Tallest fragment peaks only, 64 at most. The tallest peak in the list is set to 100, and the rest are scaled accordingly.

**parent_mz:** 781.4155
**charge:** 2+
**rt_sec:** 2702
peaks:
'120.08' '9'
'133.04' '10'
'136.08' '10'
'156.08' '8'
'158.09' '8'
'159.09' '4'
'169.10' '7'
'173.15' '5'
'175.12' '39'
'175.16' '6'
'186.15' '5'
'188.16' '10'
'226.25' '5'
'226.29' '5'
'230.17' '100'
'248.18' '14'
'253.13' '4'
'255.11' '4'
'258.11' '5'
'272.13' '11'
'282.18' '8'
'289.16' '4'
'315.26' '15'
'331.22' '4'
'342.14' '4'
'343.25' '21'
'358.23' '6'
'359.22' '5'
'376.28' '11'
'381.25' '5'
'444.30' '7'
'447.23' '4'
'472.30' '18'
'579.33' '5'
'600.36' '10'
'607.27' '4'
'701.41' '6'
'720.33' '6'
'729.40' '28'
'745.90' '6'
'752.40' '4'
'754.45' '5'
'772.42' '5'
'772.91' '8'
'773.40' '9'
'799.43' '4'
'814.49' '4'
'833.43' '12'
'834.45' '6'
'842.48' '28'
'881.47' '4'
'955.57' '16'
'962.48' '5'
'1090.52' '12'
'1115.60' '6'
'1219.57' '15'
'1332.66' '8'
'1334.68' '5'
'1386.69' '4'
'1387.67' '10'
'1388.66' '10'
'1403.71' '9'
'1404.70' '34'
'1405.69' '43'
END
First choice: [+229.1629]-LEQELLC[+57.0215]ASNR (99%)
Molecular formula: C62[13C]4H113N18[15N]O22S; Calculated monoisotopic mass: 1560.8133 Da; Matched intensity: 56%; Cleavages seen: 9 of 10; Order not fixed by the main ion series: A8-S9
What each peak is:
mz,ion
133.04,Imm-C(cam)
158.09,y1-NH3
175.12,y1
230.17,cleaved tag
272.13,y2-NH3
289.16,y2
315.26,a1
343.25,b1
444.30,a2
447.23,y4
472.30,b2
600.36,b3
607.27,y5
701.41,a4
729.40,b4
772.91,prec-NH3 2+
773.40,prec-NH3 2+ isotope
814.49,a5
833.43,y7
842.48,b5
955.57,b6
962.48,y8
1090.52,y9
1115.60,b7
1219.57,y10

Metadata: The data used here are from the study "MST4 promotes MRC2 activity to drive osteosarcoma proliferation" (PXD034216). Material from Homo sapiens was analysed. Sample details: strain: SaOS-2; material: osteosarcoma cells; tmt mix: MST4 overexpression and empty vector control, three replicates each. Protease: trypsin. Which instrument and fragmentation? Orbitrap Fusion and HCD.